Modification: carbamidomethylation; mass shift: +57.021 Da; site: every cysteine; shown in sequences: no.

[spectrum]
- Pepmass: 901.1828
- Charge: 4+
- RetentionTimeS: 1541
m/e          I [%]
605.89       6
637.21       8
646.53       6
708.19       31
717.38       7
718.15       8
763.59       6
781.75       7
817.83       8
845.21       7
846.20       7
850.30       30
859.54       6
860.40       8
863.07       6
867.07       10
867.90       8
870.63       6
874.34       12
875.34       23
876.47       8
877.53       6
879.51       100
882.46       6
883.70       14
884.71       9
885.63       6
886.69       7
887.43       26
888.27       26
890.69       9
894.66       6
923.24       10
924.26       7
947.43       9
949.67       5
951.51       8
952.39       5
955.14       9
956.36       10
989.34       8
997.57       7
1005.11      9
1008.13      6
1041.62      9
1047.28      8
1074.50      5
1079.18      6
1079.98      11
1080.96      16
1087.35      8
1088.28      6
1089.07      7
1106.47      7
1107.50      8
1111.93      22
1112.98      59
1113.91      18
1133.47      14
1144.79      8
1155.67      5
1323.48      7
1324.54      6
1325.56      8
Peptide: DVMQNHLLQMLCLVAME[+14.0157]KPASTNSDDVRDEK
ID confidence: long shot, 25%
What each peak is:
y5	646.53
b8	951.51
b16²⁺	949.67
b19²⁺	1133.47
b6-NH3	708.19
b8 isotope	952.39

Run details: Source organism: Homo sapiens. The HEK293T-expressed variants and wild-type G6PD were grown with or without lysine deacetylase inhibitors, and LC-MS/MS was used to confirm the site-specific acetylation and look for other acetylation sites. Purified or anti-Flag immunopurified G6PD run on SDS-PAGE, band excised, in-gel trypsin digestion; nano-LC C18 70 min gradient on LTQ Orbitrap XL, 60,000 resolution full scan, top-5 CID MS/MS in ion trap. Sample conditions: strain: HEK293T; material: Flag-immunopurified G6PD from cells; genotype: G6PD site-specific acetyl-lysine K386; extract: in-gel trypsin digest of G6PD band. Cleavage enzyme: trypsin. Tandem mass spectra were obtained by CID. Expect fragment mass errors of up to 0.5 m/z.